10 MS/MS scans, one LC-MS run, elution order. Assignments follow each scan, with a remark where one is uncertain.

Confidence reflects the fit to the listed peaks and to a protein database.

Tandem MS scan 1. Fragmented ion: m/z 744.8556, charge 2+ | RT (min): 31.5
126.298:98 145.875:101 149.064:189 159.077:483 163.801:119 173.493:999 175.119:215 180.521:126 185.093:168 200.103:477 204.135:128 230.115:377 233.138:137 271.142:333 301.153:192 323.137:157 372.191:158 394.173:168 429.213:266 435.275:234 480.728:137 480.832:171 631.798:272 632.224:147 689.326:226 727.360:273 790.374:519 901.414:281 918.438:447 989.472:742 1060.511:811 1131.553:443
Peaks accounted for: [(204.14, "y2+ +GK"), (689.33, "y7+"), (790.37, "y8+ +T"), (918.44, "y9+ +Q"), (989.47, "y10+ +A"), (1060.51, "y11+ +A"), (1131.55, "y12+ +A"), (159.08, "b2+ +SA"), (230.12, "b3+ +A"), (429.21, "b5+ +QA"), (901.41, "y9-NH3+"), (200.10, "internal AQ"), (271.14, "internal AAQ"), (301.15, "internal AQT"), (372.19, "internal AAQT")]
Top candidate: SAAQAAAQTNS[Formyl]NAAGK [0.80]

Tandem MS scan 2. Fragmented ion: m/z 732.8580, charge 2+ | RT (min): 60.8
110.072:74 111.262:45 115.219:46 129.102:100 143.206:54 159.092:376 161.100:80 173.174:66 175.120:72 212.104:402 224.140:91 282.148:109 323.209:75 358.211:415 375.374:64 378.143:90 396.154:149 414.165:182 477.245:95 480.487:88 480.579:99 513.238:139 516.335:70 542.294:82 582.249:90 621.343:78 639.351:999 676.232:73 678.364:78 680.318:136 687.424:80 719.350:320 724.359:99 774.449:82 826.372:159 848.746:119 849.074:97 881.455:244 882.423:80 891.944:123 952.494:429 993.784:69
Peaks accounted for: [(358.21, "y4+"), (542.29, "y6+ +PS"), (639.35, "y7+ +P"), (881.46, "y9+ +NQ"), (952.49, "y10+ +A"), (414.17, "b4+"), (513.24, "b5+ +V"), (826.37, "b8+ +ANQ"), (129.10, "y1-H2O+"), (621.34, "y7-H2O+"), (396.15, "b4-H2O+"), (212.10, "internal PN"), (282.15, "internal PPS")]
Top candidate: [Formyl]-SSPNVANQPPSPGGK [0.25]; or SS[Formyl]PNVANQPPSPGGK [0.05]; or S[Formyl]SPNVANQPPSPGGK [0.05]
These differ only in where the modification sits.

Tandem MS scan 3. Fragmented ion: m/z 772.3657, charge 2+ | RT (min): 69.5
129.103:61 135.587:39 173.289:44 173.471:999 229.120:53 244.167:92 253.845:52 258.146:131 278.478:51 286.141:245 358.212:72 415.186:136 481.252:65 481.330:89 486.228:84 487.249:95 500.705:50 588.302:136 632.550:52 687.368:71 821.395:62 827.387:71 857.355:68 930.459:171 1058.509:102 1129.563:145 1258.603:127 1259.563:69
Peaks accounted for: [(244.17, "y2+ +PK"), (358.21, "y3+ +N"), (487.25, "y4+ +E"), (588.30, "y5+ +T"), (687.37, "y6+ +V"), (930.46, "y8+ +NE"), (1058.51, "y9+ +Q"), (1129.56, "y10+ +A"), (1258.60, "y11+ +E"), (286.14, "b3+ +[Formyl]-SAV"), (415.19, "b4+ +E"), (486.23, "b5+ +A"), (857.36, "b8+ +QNE"), (129.10, "y1-H2O+"), (258.15, "a3+"), (229.12, "internal VE")]
Top candidate: [Formyl]-SAVEAQNEVTENPK [0.85]; or S[Formyl]AVEAQNEVTENPK [0.05]
These differ only in where the modification sits.
Calculated mass: 1542.7162 Da
Bonds covered: 9 of 13
Protein match: Leucine-rich repeat flightless-interacting protein 1 (LRRFIP1, Q32MZ4)

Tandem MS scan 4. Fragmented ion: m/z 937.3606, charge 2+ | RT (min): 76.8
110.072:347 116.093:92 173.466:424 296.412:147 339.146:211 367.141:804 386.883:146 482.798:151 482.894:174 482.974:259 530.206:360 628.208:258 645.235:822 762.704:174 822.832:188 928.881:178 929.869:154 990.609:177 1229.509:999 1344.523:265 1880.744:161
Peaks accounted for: [(1229.51, "y9+"), (822.83, "y12++ +HYD"), (367.14, "b3+ +[Formyl]-SNH"), (530.21, "b4+ +Y"), (645.24, "b5+ +D"), (628.21, "b5-NH3+"), (339.15, "a3+"), (110.07, "H immonium")]
Top candidate: [Formyl]-SNHYDPEEDEEYYR [0.30]; or S[Formyl]NHYDPEEDEEYYR [0.10]
These differ only in where the modification sits.

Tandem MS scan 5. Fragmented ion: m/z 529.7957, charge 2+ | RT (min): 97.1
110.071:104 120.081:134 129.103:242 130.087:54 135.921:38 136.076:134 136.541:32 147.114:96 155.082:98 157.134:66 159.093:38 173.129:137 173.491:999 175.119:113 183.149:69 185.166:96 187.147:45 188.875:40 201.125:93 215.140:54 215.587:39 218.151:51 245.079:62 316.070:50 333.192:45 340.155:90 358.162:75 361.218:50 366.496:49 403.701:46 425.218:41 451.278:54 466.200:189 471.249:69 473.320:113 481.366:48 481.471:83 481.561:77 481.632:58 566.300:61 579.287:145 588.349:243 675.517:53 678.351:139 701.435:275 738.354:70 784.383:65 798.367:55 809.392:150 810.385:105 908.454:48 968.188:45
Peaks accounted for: [(175.12, "y1+ +R"), (473.32, "y4+ +GLK"), (588.35, "y5+ +D"), (701.44, "y6+ +L"), (451.28, "y8++ +SI"), (245.08, "b2+ +[Formyl]-ES"), (358.16, "b3+ +I"), (471.25, "b4+ +L"), (340.16, "b3-H2O+")]
Top candidate: [Formyl]-ESILDGLKR [0.90]
Calculated mass: 1057.5768 Da
Bonds covered: 6 of 8

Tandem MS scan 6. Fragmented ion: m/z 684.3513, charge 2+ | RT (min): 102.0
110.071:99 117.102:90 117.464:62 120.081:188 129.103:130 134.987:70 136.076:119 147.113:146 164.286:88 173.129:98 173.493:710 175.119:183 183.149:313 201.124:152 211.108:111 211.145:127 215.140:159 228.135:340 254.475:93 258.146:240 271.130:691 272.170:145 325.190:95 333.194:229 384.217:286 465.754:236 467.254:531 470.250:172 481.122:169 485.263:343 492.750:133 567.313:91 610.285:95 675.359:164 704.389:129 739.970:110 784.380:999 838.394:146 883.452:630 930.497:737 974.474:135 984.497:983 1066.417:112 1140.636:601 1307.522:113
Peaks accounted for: [(147.11, "y1+ +K"), (333.19, "y2+ +W"), (470.25, "y3+ +H"), (784.38, "y6+ +GQE"), (883.45, "y7+ +V"), (984.50, "y8+ +T"), (492.75, "y8++"), (271.13, "b2+ +[Formyl]-EL"), (384.22, "b3+ +L"), (485.26, "b4+ +T"), (129.10, "y1-H2O+"), (467.25, "b4-H2O+"), (675.36, "parent-H2O++"), (173.13, "internal TV-CO"), (201.12, "internal TV"), (215.14, "internal LT"), (258.15, "internal TVG"), (110.07, "H immonium")]
Top candidate: [Formyl]-ELLTVGQEHWK [0.85]
Calculated mass: 1366.6881 Da
Bonds covered: 7 of 10
Protein match: Sorting nexin-9 (SNX9, Q9Y5X1)

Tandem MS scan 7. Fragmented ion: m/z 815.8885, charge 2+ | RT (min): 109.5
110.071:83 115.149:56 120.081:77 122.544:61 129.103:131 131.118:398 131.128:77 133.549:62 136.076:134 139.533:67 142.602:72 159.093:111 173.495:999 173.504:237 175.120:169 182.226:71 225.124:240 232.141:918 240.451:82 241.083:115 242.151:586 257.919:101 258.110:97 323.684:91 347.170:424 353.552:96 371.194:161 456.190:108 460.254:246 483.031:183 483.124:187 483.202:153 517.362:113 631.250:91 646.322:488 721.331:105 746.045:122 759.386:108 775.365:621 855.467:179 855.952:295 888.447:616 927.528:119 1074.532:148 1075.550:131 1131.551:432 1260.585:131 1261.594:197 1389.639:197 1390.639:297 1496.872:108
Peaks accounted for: [(175.12, "y1+ +R"), (232.14, "y2+ +G"), (347.17, "y3+ +N[Deamidated]"), (460.25, "y4+ +L"), (646.32, "y6+ +GE"), (775.37, "y7+ +E"), (888.45, "y8+ +L"), (1074.53, "y9+ +W"), (1131.55, "y10+ +G"), (1260.59, "y11+ +E"), (1389.64, "y12+ +E"), (242.15, "b2+ +LQ"), (371.19, "b3+ +E"), (225.12, "b2-NH3+"), (258.11, "internal QE"), (159.09, "W immonium"), (1261.59, "y11+ M+1"), (1390.64, "y12+ M+1")]
Top candidate: LQEEGWLEGELN[Deamidated]GR [0.99]
Calculated mass: 1629.7635 Da
Bonds covered: 11 of 13
Protein match: CD2-associated protein (CD2AP, Q9Y5K6)

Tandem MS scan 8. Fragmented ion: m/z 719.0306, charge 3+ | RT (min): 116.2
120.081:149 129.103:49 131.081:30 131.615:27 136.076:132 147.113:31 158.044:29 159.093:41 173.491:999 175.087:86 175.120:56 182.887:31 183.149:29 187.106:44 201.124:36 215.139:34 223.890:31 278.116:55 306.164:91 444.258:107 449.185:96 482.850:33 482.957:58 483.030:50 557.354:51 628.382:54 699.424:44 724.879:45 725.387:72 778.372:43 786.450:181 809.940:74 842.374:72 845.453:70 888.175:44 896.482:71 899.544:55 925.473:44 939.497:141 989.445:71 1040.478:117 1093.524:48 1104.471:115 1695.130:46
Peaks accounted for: [(175.12, "y1+ +R"), (444.26, "y4+ +PAT"), (557.35, "y5+ +I"), (628.38, "y6+ +A"), (699.42, "y7+ +A"), (786.45, "y8+ +S"), (899.54, "y9+ +L"), (724.88, "y14++"), (809.94, "y16++ +GI"), (845.45, "y17++ +A"), (939.50, "y19++ +ST"), (278.12, "b2+ +YN"), (136.08, "Y immonium"), (725.39, "y14++ M+1")]
Top candidate: YNSTAGIGDLNQLSAAIPATR, carrying a sodium ion in place of a proton (+21.982 Da) at an undetermined site [0.90]
Protein match: Copine-8 (CPNE8, Q86YQ8)

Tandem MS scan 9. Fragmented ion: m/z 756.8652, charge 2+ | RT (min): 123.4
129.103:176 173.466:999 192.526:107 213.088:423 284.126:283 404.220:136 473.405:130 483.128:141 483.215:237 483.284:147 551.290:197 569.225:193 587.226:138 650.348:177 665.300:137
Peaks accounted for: [(404.22, "y4+"), (551.29, "y5+ +F"), (650.35, "y6+ +V"), (213.09, "b2+ +[Formyl]-SP"), (284.13, "b3+ +A"), (587.23, "b6+ +SDT"), (129.10, "y1-H2O+"), (569.23, "b6-H2O+")]
Top candidate: [Formyl]-SPASDTYIVFGEAK [0.35]; or S[Formyl]PASDTYIVFGEAK [0.05]
These differ only in where the modification sits.

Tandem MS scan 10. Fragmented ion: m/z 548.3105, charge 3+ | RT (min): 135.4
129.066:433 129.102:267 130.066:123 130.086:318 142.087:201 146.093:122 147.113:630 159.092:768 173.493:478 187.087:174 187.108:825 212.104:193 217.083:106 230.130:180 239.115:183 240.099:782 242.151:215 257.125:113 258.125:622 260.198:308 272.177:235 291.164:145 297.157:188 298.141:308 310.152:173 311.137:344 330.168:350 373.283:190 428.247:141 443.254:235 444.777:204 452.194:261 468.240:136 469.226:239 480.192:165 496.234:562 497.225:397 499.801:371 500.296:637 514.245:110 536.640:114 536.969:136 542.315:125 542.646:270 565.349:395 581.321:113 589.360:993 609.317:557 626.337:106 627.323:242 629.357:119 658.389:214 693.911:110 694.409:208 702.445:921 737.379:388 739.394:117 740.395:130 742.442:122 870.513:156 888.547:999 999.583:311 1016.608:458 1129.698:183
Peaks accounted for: [(147.11, "y1+ +K"), (260.20, "y2+ +I"), (373.28, "y3+ +L"), (589.36, "y5+ +SE"), (702.45, "y6+ +I"), (888.55, "y7+ +K[Carboxymethyl]"), (444.78, "y7++"), (1016.61, "y8+ +Q"), (1129.70, "y9+ +I"), (565.35, "y9++"), (658.39, "y10++ +W"), (693.91, "y11++ +A"), (257.13, "b2+ +QQ"), (514.25, "b4+ +AW"), (129.10, "y1-H2O+"), (130.09, "y1-NH3+"), (999.58, "y8-NH3+"), (499.80, "y8-H2O++"), (500.30, "y8-NH3++"), (239.12, "b2-H2O+"), (240.10, "b2-NH3+"), (310.15, "b3-H2O+"), (311.14, "b3-NH3+"), (496.23, "b4-H2O+"), (609.32, "b5-H2O+"), (737.38, "b6-H2O+"), (740.40, "b12-NH3++"), (542.32, "parent-H2O+++"), (217.08, "internal SE"), (230.13, "internal AW-CO"), (242.15, "internal IQ"), (258.13, "internal AW"), (330.17, "internal ISE"), (443.25, "internal ISEL"), (159.09, "W immonium")]
Top candidate: QQAWIQK[Carboxymethyl]ISELIK [0.75]

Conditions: The sample comes from Homo sapiens. BioID proximity labelling in immortalized human podocytes with BirA-tagged RhoA, Rac1 and Cdc42 baits. Baits cover wild-type, nucleotide-free and constitutively active forms to map interactors of each nucleotide state. Sample details: material: immortalized podocytes, streptavidin pulldown; treatment: BioID bait Rac1; genotype: wild type. The sample was digested using trypsin. MS/MS acquired on Orbitrap Fusion.